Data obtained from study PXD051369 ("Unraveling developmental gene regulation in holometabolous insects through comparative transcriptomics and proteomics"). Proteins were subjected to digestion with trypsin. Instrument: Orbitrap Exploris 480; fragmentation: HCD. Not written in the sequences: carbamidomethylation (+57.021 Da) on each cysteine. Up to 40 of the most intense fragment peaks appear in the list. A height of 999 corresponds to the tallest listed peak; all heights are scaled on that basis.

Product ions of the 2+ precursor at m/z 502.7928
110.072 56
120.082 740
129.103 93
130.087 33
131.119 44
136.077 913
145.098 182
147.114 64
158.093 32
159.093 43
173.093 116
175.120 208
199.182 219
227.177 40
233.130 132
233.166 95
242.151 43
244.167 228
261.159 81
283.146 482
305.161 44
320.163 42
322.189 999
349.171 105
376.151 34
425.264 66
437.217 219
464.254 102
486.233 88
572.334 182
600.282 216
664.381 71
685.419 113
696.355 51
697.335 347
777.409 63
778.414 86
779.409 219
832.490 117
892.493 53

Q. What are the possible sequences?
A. TAFLFHLR
Conf.: 99%

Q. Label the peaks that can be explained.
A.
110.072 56 Imm-H
120.082 740 Imm-F
129.103 93 ?
130.087 33 ?
131.119 44 ?
136.077 913 ?
145.098 182 a2
147.114 64 ?
158.093 32 y1-NH3
159.093 43 ?
173.093 116 b2
175.120 208 y1
199.182 219 ?
227.177 40 ?
233.130 132 ?
233.166 95 ?
242.151 43 ?
244.167 228 ?
261.159 81 ?
283.146 482 ?
305.161 44 ?
320.163 42 b3
322.189 999 ?
349.171 105 ?
376.151 34 ?
425.264 66 y3
437.217 219 ?
464.254 102 ?
486.233 88 ?
572.334 182 y4
600.282 216 ?
664.381 71 ?
685.419 113 y5
696.355 51 ?
697.335 347 ?
777.409 63 ?
778.414 86 ?
779.409 219 ?
832.490 117 y6
892.493 53 ?